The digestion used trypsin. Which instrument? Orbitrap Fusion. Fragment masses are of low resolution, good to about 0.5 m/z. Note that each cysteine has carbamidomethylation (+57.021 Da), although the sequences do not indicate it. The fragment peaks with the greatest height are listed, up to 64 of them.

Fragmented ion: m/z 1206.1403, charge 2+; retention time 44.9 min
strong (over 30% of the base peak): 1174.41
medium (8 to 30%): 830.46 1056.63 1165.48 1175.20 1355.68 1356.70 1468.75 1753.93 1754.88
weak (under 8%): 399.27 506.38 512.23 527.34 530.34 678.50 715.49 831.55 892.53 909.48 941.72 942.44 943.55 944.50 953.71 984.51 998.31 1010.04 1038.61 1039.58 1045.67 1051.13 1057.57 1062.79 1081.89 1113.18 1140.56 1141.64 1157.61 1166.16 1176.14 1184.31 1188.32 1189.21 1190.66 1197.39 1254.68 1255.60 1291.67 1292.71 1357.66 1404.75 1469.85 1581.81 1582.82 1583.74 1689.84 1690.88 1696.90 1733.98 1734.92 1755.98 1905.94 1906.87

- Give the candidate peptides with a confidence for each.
  SVTELKGDIITNTM[+15.9949]TLGDIVFK
Reliability: 99%
Not ruled out: none close

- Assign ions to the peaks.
  - b4-H2O, 399.27
- y4, 506.38
- b5-H2O, 512.23
- b5, 530.34
- b7, 715.49
- b8, 830.46
- b8 M+1, 831.55
- y8, 892.53
- y17²⁺, 941.72
- b9, 943.55
- b9 M+1, 944.50
- y18²⁺, 998.31
- b10-H2O, 1038.61
- b10, 1056.63
- b10 M+1, 1057.57
- y19²⁺, 1062.79
- y20²⁺, 1113.18
- b11, 1157.61
- y12, 1355.68
- y12 M+1, 1356.70
- y13, 1468.75
- y13 M+1, 1469.85
- y14, 1581.81
- y14 M+1, 1582.82
- y15, 1696.90
- b16, 1733.98
- b16 M+1, 1734.92
- y16, 1753.93
- y16 M+1, 1754.88
- b18, 1905.94
- b18 M+1, 1906.87

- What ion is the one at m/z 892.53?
  mz=892.53; ion=y8; description=the last 8 residues (TLGDIVFK), charge 1+

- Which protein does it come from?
  Fatty acid-binding protein, liver (FABP1, F6UL59), residues 99 to 120.

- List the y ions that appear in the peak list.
  y4, y8, y12, y13, y14, y15, y16, y17, y18, y19 and y20.

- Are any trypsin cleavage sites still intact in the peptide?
  The number of missed sites is 1: after K6.